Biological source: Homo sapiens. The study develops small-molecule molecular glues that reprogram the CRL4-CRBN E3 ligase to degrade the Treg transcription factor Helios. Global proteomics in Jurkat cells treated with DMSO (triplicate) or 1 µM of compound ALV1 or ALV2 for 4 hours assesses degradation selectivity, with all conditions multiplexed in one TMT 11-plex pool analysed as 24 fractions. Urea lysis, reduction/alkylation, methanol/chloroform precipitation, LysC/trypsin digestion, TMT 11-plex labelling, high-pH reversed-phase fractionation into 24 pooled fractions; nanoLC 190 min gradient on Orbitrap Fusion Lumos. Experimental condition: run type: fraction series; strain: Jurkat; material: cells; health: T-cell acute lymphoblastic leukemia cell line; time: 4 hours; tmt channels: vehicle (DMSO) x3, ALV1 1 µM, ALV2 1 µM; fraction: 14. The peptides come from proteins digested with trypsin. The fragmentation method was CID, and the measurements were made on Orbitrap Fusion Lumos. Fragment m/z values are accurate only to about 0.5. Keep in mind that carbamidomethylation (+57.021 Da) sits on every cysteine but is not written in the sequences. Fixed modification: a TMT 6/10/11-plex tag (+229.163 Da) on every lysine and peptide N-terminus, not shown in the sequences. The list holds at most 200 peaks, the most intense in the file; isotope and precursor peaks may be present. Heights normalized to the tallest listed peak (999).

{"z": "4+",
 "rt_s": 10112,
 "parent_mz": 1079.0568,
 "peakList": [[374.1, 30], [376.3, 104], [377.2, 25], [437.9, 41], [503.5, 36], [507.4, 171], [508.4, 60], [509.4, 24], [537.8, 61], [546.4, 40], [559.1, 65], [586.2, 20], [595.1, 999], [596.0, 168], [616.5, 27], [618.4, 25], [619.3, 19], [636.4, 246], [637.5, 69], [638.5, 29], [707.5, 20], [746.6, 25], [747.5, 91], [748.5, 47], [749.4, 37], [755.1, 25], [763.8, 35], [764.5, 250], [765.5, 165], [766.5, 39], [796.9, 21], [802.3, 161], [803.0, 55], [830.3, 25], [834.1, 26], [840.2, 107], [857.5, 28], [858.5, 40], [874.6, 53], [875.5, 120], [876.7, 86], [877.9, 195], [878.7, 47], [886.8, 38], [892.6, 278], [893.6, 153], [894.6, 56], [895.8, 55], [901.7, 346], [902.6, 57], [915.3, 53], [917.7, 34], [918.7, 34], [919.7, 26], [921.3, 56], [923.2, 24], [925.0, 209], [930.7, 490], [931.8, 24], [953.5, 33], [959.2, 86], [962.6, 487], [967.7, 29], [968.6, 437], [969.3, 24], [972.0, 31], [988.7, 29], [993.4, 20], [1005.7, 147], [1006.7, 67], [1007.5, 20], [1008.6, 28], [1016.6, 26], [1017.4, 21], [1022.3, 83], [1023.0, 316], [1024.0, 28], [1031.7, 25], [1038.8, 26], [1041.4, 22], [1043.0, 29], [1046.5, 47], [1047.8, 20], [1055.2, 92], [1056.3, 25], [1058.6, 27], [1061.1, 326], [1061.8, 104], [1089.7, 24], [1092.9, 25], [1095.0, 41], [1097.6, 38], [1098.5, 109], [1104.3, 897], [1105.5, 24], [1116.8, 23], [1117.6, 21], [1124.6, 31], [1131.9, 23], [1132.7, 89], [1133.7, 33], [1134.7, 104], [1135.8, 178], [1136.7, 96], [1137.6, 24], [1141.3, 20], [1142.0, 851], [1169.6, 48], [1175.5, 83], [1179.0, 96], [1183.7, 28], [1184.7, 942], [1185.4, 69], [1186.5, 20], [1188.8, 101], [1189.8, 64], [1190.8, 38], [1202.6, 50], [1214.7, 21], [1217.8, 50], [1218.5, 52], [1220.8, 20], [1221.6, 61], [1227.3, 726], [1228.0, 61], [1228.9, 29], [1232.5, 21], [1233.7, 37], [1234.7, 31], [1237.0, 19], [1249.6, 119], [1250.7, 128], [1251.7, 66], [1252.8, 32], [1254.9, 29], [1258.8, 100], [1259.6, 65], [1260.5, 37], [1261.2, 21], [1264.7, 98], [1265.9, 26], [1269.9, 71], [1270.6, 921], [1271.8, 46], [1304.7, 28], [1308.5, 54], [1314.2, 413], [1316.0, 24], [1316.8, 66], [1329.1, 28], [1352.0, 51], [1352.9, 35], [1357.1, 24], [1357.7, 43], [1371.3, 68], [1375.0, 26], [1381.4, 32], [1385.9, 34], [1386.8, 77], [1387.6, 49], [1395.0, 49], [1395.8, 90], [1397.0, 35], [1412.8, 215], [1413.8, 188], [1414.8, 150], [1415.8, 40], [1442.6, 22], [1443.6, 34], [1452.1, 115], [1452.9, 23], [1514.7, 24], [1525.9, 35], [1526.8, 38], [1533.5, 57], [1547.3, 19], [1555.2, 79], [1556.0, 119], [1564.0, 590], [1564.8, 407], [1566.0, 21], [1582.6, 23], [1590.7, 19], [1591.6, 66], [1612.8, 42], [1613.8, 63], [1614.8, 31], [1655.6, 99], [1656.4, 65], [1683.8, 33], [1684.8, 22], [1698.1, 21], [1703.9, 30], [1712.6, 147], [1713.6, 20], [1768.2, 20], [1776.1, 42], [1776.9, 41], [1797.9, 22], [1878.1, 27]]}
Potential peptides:
* TATIATERN(deam)GKPENNTMNINASIYDEIQQEMK 70%
* another sequence or form 30%
Precursor neutral mass: 4312.198 Da
Fragment annotation: 376.3 y1; 507.4 y2; 636.4 y3; 764.5 y4; 892.6 y5; 1005.7 y6; 1134.7 y7; 1249.6 y8; 1412.8 y9; 1525.9 y10; 1612.8 y11; 1683.8 y12; 1797.9 y13; 616.5 b4; 917.7 b7; 1188.8 b9; 595.1 b9²⁺; 1258.8 b19²⁺; 1022.3 b24³⁺; 618.4 y3-H2O; 747.5 y4-NH3; 874.6 y5-H2O; 875.5 y5-NH3; 1395.8 y9-NH3; 377.2 y1 13C; 508.4 y2 13C; 637.5 y3 13C; 748.5 y4-NH3 13C; 876.7 y5-NH3 13C; 893.6 y5 13C; 1006.7 y6 13C; 1189.8 b9 13C; 1397.0 y9-NH3 13C; 1413.8 y9 13C; 1526.8 y10 13C; 1684.8 y12 13C